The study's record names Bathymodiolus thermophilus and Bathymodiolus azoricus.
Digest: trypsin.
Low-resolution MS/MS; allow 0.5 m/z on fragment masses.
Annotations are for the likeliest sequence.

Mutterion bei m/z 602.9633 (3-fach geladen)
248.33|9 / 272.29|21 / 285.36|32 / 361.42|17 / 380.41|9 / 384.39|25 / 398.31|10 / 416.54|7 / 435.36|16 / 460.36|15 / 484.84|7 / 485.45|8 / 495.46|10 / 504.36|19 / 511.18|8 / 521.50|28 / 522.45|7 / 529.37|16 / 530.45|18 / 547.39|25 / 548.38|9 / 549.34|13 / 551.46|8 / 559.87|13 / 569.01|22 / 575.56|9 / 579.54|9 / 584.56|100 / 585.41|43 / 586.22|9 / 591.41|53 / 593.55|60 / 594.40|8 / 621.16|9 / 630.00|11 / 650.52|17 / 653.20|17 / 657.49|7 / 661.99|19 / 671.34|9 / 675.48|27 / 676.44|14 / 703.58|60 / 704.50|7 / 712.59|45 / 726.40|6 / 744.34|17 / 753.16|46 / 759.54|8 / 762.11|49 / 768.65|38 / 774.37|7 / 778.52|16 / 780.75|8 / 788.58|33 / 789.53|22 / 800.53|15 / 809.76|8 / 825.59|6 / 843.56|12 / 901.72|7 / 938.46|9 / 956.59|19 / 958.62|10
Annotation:
272.29  y2 +PR
435.36  y3 +Y
549.34  y4 +N
650.52  y5 +T
778.52  y6 +Q
504.36  y8++ +TQ
569.01  y9++ +E
661.99  y10++ +W
712.59  y11++ +T
762.11  y12++ +V
285.36  b3 +NGL
384.39  b4 +V
485.45  b5 +T
671.34  b6 +W
800.53  b7 +E
901.72  b8 +T
579.54  b10++ +QQ
630.00  b11++ +T
768.65  b13++ +NY
809.76  y13-H2O++
621.16  b11-H2O++
759.54  b13-H2O++
Shortlist:
1. NGLVTWETQQTNYPR, 99%
Calculated monoisotopic mass: 1805.8697 Da
Observed mass: 1805.868 Da